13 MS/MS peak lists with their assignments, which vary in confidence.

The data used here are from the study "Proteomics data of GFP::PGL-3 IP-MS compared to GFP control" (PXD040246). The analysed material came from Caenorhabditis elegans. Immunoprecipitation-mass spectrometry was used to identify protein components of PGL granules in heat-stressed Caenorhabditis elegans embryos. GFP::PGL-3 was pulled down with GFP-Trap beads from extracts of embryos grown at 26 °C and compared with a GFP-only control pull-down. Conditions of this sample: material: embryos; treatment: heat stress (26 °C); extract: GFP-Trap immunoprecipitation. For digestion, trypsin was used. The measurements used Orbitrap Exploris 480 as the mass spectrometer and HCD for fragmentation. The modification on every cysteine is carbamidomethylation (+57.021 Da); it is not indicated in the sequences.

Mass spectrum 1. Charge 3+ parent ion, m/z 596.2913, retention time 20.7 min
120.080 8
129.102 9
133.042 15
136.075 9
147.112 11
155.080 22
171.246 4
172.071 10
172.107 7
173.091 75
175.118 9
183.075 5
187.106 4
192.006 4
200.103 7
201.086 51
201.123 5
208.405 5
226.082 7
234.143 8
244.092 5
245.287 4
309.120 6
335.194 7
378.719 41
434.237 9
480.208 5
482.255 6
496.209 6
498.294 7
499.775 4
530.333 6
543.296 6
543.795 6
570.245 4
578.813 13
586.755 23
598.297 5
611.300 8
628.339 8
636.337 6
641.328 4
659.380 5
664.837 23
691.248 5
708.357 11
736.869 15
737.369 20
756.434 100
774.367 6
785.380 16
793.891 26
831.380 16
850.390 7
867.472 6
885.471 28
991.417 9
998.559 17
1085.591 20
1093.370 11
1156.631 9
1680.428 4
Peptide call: AENGSGDASLEPENLRK, near certain
Mods: none; Protein match: Heterogeneous nuclear ribonucleoprotein A1 (hrpa-1, Q22037)
Identified fragments: 129.102 -> y1-H2O, 147.112 -> y1, 172.071 -> internal NG, 173.091 -> a2, 183.075 -> b2-H2O, 201.086 -> b2, 201.123 -> internal SL, 226.082 -> internal EN-H2O, 244.092 -> internal EN, 378.719 -> y6++, 434.237 -> y7-H2O++, 530.333 -> y4, 543.296 -> y9++, 543.795 -> y9++ isotope, 578.813 -> y10++, 636.337 -> y11++, 659.380 -> y5, 664.837 -> y12++, 708.357 -> y13++, 736.869 -> y14++, 737.369 -> y14++ isotope, 756.434 -> y6, 785.380 -> y15-NH3++, 793.891 -> y15++, 867.472 -> y7-H2O, 885.471 -> y7, 998.559 -> y8, 1085.591 -> y9, 1156.631 -> y10

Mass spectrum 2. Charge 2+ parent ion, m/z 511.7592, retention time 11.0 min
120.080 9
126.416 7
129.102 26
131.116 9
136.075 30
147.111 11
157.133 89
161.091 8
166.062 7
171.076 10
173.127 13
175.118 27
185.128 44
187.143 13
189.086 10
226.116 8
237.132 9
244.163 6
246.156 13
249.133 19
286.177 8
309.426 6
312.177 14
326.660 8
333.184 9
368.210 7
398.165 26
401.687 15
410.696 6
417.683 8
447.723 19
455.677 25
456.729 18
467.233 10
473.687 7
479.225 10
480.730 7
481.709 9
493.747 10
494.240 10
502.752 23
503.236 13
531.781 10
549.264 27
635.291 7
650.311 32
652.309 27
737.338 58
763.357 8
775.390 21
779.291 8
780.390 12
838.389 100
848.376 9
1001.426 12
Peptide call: ALTSTSEASR, near certain
Mods: none; Protein match: RICTOR_N domain-containing protein (rict-1, G5EFN2)
Identified fragments: 157.133 -> a2, 161.091 -> internal TS-CO, 171.076 -> internal TS-H2O, 175.118 -> y1, 185.128 -> b2, 189.086 -> internal TS, 286.177 -> b3, 333.184 -> y3, 410.696 -> y8-H2O++, 467.233 -> y9-H2O++, 502.752 -> parent-H2O++, 503.236 -> parent-NH3++, 549.264 -> y5, 650.311 -> y6, 737.338 -> y7, 838.389 -> y8

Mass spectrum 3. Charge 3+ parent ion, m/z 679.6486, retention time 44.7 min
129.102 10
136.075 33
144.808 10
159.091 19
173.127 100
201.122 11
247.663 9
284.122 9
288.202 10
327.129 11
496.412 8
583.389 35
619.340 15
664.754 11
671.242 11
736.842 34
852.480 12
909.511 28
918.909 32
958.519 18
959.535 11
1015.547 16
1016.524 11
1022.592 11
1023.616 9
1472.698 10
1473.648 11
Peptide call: TVGGSYPYDHDEWLELR, toss-up
Identified fragments: 136.075 -> imm. Y, 159.091 -> imm. W, 173.127 -> a2, 201.122 -> b2, 288.202 -> y2, 736.842 -> y11++, 918.909 -> y15++

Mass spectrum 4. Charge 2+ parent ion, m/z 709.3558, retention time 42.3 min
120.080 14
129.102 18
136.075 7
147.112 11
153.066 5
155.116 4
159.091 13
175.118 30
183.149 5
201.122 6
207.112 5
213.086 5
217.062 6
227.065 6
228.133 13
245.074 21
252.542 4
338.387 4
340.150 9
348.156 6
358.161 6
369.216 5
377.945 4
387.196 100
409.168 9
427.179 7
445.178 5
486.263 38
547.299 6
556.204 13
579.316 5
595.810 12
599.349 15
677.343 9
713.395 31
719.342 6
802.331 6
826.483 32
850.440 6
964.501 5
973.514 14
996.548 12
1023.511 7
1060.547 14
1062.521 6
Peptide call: EDLSM[Oxidation]LNIVPDR, near certain
Mods: oxidation on M5; Protein match: glutamate--tRNA ligase (ears-1, Q23315)
Identified fragments: 175.118 -> y1, 201.122 -> internal LS, 213.086 -> internal PD, 227.065 -> b2-H2O, 228.133 -> internal LN, 245.074 -> b2, 340.150 -> b3-H2O, 348.156 -> internal LSM[Oxidation], 358.161 -> b3, 387.196 -> y3, 427.179 -> b4-H2O, 486.263 -> y4, 599.349 -> y5, 713.395 -> y6, 802.331 -> b7-NH3, 826.483 -> y7, 973.514 -> y8, 996.548 -> y9-CH4SO, 1060.547 -> y9

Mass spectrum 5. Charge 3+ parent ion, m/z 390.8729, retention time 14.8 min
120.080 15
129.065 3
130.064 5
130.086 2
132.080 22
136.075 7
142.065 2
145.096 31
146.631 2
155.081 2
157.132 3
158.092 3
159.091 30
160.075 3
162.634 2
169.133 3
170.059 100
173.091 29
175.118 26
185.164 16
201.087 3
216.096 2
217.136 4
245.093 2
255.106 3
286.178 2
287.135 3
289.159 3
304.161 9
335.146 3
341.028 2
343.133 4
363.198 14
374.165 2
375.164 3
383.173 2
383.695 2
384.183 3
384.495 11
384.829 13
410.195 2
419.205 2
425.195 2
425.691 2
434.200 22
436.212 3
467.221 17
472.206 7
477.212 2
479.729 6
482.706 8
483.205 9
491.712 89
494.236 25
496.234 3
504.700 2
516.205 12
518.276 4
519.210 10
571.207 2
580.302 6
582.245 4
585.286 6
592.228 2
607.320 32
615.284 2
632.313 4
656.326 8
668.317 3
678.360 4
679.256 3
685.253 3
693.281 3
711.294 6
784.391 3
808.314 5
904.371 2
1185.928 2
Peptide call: LVSSQALHCR, very likely
Mods: only the fixed ones; Protein match: Ubiquitin carboxyl-terminal hydrolase 7 (math-33, Q7JKC3)
Identified fragments: 158.092 -> y1-NH3, 175.118 -> y1, 185.164 -> a2, 335.146 -> y2, 384.183 -> y6-NH3++, 436.212 -> y7++, 472.206 -> y3, 479.729 -> y8++, 585.286 -> y4, 656.326 -> y5, 784.391 -> y6

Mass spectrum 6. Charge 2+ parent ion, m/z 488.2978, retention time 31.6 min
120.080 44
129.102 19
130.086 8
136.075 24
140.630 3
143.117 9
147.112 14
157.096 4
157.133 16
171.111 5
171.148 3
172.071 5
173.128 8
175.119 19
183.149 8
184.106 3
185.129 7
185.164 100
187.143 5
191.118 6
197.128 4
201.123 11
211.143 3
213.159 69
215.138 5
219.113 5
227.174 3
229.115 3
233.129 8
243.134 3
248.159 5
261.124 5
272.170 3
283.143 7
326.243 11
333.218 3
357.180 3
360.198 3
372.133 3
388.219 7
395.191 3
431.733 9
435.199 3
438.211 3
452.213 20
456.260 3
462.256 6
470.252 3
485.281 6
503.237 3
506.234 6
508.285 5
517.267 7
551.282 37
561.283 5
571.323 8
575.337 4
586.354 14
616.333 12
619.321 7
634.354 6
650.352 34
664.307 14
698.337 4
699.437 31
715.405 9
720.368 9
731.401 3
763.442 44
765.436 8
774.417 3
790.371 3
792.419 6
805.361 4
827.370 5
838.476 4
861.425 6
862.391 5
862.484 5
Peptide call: IVIVVGM[Oxidation]TK, near certain
Mods: oxidation on M7; Protein match: Coronin-7 (pod-1, K8ESK9)
Identified fragments: 129.102 -> y1-H2O, 130.086 -> y1-NH3, 147.112 -> y1, 157.096 -> internal VG, 185.164 -> a2, 213.159 -> b2, 248.159 -> y2, 326.243 -> b3, 388.219 -> y4-CH4SO, 395.191 -> y3, 452.213 -> y4, 551.282 -> y5, 586.354 -> y6-CH4SO, 650.352 -> y6, 699.437 -> y7-CH4SO, 763.442 -> y7

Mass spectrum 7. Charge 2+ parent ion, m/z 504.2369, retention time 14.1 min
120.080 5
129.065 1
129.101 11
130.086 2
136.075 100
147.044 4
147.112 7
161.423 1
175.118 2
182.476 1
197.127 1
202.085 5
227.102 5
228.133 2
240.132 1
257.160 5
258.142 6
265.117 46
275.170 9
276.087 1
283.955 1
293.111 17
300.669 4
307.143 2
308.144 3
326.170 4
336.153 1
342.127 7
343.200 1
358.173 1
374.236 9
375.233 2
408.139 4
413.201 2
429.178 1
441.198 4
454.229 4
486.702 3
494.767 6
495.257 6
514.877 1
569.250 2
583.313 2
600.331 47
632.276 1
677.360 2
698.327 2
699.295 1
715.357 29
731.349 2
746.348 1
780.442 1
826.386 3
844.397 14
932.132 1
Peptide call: YEDPEVQK, near certain
Mods: none; Protein match: Heat shock protein hsp-6 (hsp-6, P11141)
Identified fragments: 129.101 -> y1-H2O, 130.086 -> y1-NH3, 136.075 -> imm. Y, 147.112 -> y1, 227.102 -> internal PE, 228.133 -> internal VQ, 257.160 -> y2-H2O, 258.142 -> y2-NH3, 265.117 -> a2, 275.170 -> y2, 293.111 -> b2, 300.669 -> y5++, 326.170 -> internal PEV, 342.127 -> internal EDP, 374.236 -> y3, 408.139 -> b3, 441.198 -> internal DPEV, 454.229 -> internal PEVQ, 600.331 -> y5, 698.327 -> y6-NH3, 715.357 -> y6, 826.386 -> y7-H2O, 844.397 -> y7

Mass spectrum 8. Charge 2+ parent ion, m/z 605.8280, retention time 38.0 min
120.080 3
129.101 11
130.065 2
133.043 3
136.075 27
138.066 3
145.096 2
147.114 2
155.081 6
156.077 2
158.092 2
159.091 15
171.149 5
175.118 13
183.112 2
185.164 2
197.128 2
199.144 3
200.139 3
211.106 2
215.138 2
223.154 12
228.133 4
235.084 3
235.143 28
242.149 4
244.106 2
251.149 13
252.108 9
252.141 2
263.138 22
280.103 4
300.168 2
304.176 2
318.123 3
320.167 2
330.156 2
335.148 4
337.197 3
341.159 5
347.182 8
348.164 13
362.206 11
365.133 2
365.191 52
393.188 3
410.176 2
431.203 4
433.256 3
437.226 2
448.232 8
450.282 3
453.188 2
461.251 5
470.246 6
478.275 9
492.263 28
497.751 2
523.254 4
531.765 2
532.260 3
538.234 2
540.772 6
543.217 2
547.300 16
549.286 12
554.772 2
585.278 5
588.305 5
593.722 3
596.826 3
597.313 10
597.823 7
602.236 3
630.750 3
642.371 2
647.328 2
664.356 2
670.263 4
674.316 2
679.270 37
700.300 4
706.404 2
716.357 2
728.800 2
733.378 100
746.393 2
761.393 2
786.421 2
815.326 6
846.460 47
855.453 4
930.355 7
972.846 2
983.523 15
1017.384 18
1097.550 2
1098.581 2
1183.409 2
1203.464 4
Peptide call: INHIWVLCR, near certain
Mods: only the fixed ones; Protein match: Probable mitochondrial import inner membrane translocase subunit tin-44 (tin-44, O02161)
Identified fragments: 133.043 -> imm. C(cam), 158.092 -> y1-NH3, 159.091 -> imm. W, 175.118 -> y1, 200.139 -> a2, 211.106 -> b2-NH3, 223.154 -> internal HI-CO, 228.133 -> b2, 251.149 -> internal HI, 252.108 -> internal NH, 300.168 -> internal IW, 318.123 -> y2-NH3, 335.148 -> y2, 337.197 -> a3, 347.182 -> b3-H2O, 348.164 -> b3-NH3, 365.191 -> b3, 431.203 -> y3-NH3, 437.226 -> internal HIW, 448.232 -> y3, 450.282 -> a4, 461.251 -> b4-NH3, 478.275 -> b4, 492.263 -> y7++, 540.772 -> y8-NH3++, 547.300 -> y4, 549.286 -> y8++, 596.826 -> parent-H2O++, 597.313 -> parent-NH3++, 647.328 -> b5-NH3, 664.356 -> b5, 716.357 -> y5-NH3, 733.378 -> y5, 746.393 -> b6-NH3, 846.460 -> y6, 983.523 -> y7

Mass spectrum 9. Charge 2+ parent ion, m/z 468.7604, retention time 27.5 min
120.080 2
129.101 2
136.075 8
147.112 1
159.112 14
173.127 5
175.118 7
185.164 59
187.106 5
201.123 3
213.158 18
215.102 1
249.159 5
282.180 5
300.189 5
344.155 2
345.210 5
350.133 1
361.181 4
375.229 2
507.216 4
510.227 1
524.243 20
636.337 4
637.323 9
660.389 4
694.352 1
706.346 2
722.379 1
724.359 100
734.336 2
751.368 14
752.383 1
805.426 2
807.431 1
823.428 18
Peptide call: IVSIYGER, near certain
Mods: none; Protein match: Exportin-7 (xpo-7, Q18476)
Identified fragments: 136.075 -> imm. Y, 159.112 -> internal VS-CO, 173.127 -> internal SI-CO, 175.118 -> y1, 185.164 -> a2, 187.106 -> internal VS, 201.123 -> internal SI, 213.158 -> b2, 282.180 -> b3-H2O, 300.189 -> b3, 344.155 -> y3-NH3, 350.133 -> internal YGE, 361.181 -> y3, 507.216 -> y4-NH3, 524.243 -> y4, 637.323 -> y5, 706.346 -> y6-H2O, 724.359 -> y6, 823.428 -> y7

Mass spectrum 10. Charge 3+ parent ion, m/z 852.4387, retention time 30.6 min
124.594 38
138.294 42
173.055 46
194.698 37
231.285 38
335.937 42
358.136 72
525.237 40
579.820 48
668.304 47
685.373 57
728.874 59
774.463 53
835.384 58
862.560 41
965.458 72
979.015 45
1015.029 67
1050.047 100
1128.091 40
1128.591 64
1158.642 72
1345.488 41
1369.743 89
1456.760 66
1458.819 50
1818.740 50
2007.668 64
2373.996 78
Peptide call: DGQGVAASVQSVSPNPESAPTTTVKK, very likely
Mods: none; Protein match: SGS domain-containing protein (CELE_D1054.3, Q18949)
Identified fragments: 173.055 -> b2, 358.136 -> b4, 579.820 -> y11++, 668.304 -> b8-H2O, 685.373 -> y13++, 728.874 -> y14++, 774.463 -> y7, 979.015 -> y19++, 1050.047 -> y21++, 1128.091 -> y23++, 1128.591 -> y23++ isotope, 1158.642 -> y11, 1369.743 -> y13, 1456.760 -> y14

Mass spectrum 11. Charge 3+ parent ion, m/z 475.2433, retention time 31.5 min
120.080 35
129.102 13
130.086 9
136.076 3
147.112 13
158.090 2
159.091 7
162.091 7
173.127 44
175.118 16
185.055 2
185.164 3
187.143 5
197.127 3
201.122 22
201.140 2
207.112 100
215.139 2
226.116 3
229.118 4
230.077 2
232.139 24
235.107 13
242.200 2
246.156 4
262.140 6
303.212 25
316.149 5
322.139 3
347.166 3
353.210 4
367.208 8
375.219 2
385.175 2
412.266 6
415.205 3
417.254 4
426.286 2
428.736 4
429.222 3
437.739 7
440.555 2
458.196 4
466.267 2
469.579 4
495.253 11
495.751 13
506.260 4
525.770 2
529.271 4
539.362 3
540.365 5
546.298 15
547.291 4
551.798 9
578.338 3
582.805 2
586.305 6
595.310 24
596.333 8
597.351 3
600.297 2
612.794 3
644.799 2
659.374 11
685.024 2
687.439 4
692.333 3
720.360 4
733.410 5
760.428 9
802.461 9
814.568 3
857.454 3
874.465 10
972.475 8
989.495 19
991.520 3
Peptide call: SFSLDNTLENKR, near certain
Mods: none; Protein match: VPS35 endosomal protein sorting factor-like (CELE_F26G1.1, Q19833)
Identified fragments: 120.080 -> imm. F, 158.090 -> y1-NH3, 173.127 -> internal SL-CO, 175.118 -> y1, 187.143 -> internal TL-CO, 197.127 -> internal TL-H2O, 201.122 -> internal SL, 207.112 -> a2, 215.139 -> internal TL, 229.118 -> internal LD, 230.077 -> internal DN, 235.107 -> b2, 303.212 -> y2, 316.149 -> internal SLD, 322.139 -> b3, 417.254 -> y3, 428.736 -> y7-H2O++, 429.222 -> y7-NH3++, 437.739 -> y7++, 495.253 -> y8++, 495.751 -> y8++ isotope, 529.271 -> y4-NH3, 546.298 -> y4, 551.798 -> y9++, 586.305 -> y10-H2O++, 595.310 -> y10++, 659.374 -> y5, 760.428 -> y6, 857.454 -> y7-NH3, 874.465 -> y7, 972.475 -> y8-NH3, 989.495 -> y8

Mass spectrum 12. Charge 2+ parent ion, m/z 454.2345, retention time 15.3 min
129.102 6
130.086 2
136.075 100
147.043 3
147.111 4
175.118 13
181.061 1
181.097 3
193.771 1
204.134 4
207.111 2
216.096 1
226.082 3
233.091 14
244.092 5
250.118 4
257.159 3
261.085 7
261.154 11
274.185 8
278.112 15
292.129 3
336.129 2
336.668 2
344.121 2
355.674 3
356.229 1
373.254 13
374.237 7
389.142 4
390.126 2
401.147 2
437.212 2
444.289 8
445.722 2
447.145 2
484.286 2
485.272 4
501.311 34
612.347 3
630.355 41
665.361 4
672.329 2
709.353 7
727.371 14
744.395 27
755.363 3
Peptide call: YNEGAVVR, near certain
Mods: none; Protein match: Galectin (lec-5, G5EFI4)
Identified fragments: 136.075 -> imm. Y, 175.118 -> y1, 216.096 -> internal NE-CO, 226.082 -> internal NE-H2O, 244.092 -> internal NE, 250.118 -> a2, 257.159 -> y2-NH3, 261.085 -> b2-NH3, 274.185 -> y2, 278.112 -> b2, 356.229 -> y3-NH3, 373.254 -> y3, 389.142 -> b3-H2O, 390.126 -> b3-NH3, 444.289 -> y4, 445.722 -> parent-NH3++, 447.145 -> b4-NH3, 484.286 -> y5-NH3, 501.311 -> y5, 612.347 -> y6-H2O, 630.355 -> y6, 727.371 -> y7-NH3, 744.395 -> y7

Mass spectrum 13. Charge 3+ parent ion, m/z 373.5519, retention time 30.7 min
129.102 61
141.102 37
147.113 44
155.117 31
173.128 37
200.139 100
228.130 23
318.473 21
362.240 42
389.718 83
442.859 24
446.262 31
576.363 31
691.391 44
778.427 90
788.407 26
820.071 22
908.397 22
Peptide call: NILSDTLSKK, near certain
Mods: none; Protein match: PB1 domain-containing protein (hpo-35, Q93726)
Identified fragments: 129.102 -> y1-H2O, 147.113 -> y1, 200.139 -> a2, 228.130 -> b2, 362.240 -> y3, 389.718 -> y7++, 446.262 -> y8++, 576.363 -> y5, 691.391 -> y6, 778.427 -> y7